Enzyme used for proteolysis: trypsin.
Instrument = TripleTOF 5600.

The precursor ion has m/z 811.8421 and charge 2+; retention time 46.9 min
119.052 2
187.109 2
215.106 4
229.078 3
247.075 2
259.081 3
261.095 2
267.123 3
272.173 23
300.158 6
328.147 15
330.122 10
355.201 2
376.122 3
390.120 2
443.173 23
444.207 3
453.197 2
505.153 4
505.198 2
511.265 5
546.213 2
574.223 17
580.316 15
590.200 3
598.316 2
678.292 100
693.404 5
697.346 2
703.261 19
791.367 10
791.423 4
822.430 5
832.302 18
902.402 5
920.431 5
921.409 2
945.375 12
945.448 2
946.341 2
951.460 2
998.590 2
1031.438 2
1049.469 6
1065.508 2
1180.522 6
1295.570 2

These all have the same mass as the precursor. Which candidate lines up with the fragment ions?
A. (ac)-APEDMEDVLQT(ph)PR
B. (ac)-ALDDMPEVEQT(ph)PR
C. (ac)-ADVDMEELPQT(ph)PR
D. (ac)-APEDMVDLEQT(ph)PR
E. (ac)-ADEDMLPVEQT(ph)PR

Option C: (ac)-ADVDMEELPQT(ph)PR. In terms of matched b and y ions, the counts are 1 for A, 1 for B, 13 for C, 1 for D and 2 for E.

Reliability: 99%
Fragment matches:
y2+ 272.173
y5+ 678.292
y6+ 791.367
y7+ 920.431
y8+ 1049.469
y9+ 1180.522
b2+ 229.078
b3+ 328.147
b4+ 443.173
b5+ 574.223
b6+ 703.261
b7+ 832.302
b8+ 945.375
y5-H3PO4+ 580.316
y6-H3PO4+ 693.404
y7-H2O+ 902.402
y8-H2O+ 1031.438
a3+ 300.158
int DM 247.075